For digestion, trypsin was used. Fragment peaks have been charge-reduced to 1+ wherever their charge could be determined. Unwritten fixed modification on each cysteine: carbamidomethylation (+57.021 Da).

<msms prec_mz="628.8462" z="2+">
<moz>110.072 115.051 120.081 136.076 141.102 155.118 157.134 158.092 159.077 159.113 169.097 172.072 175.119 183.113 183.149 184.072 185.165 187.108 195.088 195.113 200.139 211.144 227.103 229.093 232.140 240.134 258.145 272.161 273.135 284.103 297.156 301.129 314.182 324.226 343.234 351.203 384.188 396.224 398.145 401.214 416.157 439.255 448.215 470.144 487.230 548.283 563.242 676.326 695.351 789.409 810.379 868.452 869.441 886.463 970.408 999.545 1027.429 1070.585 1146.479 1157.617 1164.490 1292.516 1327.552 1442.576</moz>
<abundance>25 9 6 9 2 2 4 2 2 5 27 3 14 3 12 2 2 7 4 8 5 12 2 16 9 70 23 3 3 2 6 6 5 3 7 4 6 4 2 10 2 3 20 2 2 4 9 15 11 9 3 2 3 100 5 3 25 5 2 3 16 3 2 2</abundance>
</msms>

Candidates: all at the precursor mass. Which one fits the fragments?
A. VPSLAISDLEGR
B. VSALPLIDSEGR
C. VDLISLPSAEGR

Choice B (VSALPLIDSEGR). Matches (b and y ions) = 5 for A, 12 for B and 3 for C.

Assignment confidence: 99%
Assigned peaks: 158.092 -> y1-NH3, 159.077 -> int(SA), 159.113 -> a2, 169.097 -> b2-H2O, 175.119 -> y1, 183.149 -> int(LP-CO), 187.108 -> b2, 211.144 -> int(LP), 232.140 -> y2, 240.134 -> b3-H2O, 258.145 -> b3, 272.161 -> int(SAL), 324.226 -> int(LPL), 439.255 -> int(PLID), 448.215 -> y4, 563.242 -> y5, 676.326 -> y6, 789.409 -> y7, 868.452 -> y8-H2O, 869.441 -> y8-NH3, 886.463 -> y8, 999.545 -> y9, 1070.585 -> y10, 1157.617 -> y11